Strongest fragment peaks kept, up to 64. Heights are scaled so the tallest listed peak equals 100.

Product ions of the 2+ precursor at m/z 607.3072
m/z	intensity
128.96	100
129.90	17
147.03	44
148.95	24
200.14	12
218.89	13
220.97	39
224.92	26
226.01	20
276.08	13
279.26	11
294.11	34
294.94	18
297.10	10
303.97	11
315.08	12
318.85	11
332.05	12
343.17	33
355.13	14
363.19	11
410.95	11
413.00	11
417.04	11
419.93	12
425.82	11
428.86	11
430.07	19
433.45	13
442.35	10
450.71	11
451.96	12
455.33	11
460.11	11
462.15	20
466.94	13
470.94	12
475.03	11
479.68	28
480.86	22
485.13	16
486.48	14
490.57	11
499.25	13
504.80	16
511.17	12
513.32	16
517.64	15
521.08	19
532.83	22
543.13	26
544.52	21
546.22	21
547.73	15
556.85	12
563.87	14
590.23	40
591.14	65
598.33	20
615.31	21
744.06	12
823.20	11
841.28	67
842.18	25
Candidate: EDKPEGQSPVK (0.99)
PTMs: none
Formula: C51H84N14O20
Precursor error: +1.0 ppm
Share of listed intensity explained: 27%
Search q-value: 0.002
Protein: (E3-independent) E2 ubiquitin-conjugating enzyme (UBE2O, Q9C0C9)
Location: 889-899
Species: Homo sapiens
Neutral mass: 1212.600 Da
Residues the ladder does not order: E1-K3, P4-E5, G6-Q7, P9-V10
Fragment assignments:
- y1-H2O, 128.96
- y1, 147.03
- y3, 343.17
- b3-H2O, 355.13
- y4, 430.07
- parent-H2O++, 598.33
- y6, 615.31
- y8, 841.28
- y8 isotope, 842.18

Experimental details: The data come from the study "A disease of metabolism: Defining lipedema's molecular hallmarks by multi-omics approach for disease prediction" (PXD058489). The origin of the sample is Homo sapiens. Sample details: run type: fraction series; material: subcutaneous adipose tissue; fraction: gel slice 1. The peptides come from proteins digested with trypsin. The instrument in this experiment was Orbitrap Fusion Lumos. Fragment masses are of low resolution, good to about 0.5 m/z.